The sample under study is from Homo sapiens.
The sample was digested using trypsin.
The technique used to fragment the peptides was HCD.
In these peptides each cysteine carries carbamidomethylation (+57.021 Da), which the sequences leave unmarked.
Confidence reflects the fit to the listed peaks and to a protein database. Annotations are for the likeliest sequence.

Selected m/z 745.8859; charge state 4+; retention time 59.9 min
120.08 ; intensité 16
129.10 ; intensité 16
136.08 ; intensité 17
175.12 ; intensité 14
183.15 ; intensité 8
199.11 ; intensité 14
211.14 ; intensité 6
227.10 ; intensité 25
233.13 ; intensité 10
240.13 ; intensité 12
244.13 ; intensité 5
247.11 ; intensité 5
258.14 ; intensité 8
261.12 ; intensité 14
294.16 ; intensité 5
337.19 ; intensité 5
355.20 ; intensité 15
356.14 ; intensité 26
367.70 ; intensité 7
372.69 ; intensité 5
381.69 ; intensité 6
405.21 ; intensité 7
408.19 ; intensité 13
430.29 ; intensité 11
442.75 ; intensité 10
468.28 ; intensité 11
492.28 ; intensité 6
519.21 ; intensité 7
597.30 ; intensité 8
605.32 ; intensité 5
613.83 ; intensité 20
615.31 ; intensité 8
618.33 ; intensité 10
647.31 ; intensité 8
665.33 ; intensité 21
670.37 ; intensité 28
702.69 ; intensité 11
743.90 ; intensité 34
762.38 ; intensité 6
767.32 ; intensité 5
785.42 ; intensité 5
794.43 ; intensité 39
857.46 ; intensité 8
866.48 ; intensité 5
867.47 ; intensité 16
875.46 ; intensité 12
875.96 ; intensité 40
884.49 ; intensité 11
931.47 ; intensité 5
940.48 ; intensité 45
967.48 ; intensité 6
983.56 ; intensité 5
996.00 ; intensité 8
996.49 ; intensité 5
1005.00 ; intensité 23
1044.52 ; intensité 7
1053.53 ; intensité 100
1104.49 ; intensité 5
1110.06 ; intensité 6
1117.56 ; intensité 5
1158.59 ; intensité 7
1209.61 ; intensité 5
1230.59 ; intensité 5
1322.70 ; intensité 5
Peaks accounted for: y17++ = 1053.53, y15++ = 940.48, y14++ = 875.96, y13++ = 794.43, y12++ = 743.90, y11++ = 670.37, PEE internal = 356.14, PE internal = 227.10, y16++ = 1005.00, b5+ = 665.33, y10++ = 613.83, Y immonium = 136.08, y7-NH3+ = 867.47, F immonium = 120.08, b3+ = 355.20, PY internal = 261.12, y1+ = 175.12, PE-CO internal = 199.11, PYF internal = 408.19, b2-H2O+ = 240.13, b7+ = 875.46, y17+++ = 702.69, y7+ = 884.49, y3+ = 430.29, y7++ = 442.75, PY-CO internal = 233.13, PYFPI internal = 618.33, b5-H2O+ = 647.31, b7-H2O+ = 857.46, y16-H2O++ = 996.00, b2+ = 258.14, PI-CO internal = 183.15, PEEY internal = 519.21, y17-H2O++ = 1044.52, y19++ = 1158.59, y8++ = 492.28, b6+ = 762.38, b6++ = 381.69, y18++ = 1110.06, PI internal = 211.14, y16-NH3++ = 996.49, b3-H2O+ = 337.19, b10+ = 1230.59, y15-H2O++ = 931.47, y7-H2O+ = 866.48, y13-H2O++ = 785.42, y11-NH3+ = 1322.70, y10-NH3+ = 1209.61, y10-NH3++ = 605.32, y8+ = 983.56, PEEYTF internal = 767.32, b6-H2O++ = 372.69
Putative IDs:
* EKPYFPIPEEYTFIQN[+0.9840]VPLEDRVR (confidence 0.70)
* EKPYFPIPEEYTFIQ[+0.9840]NVPLEDRVR (confidence 0.30)
The site of the modification is ambiguous.
Source protein: Heterogeneous nuclear ribonucleoprotein U (HNRNPU, Q00839)
Protein's organism: Homo sapiens
Precursor neutral mass: 2979.514 Da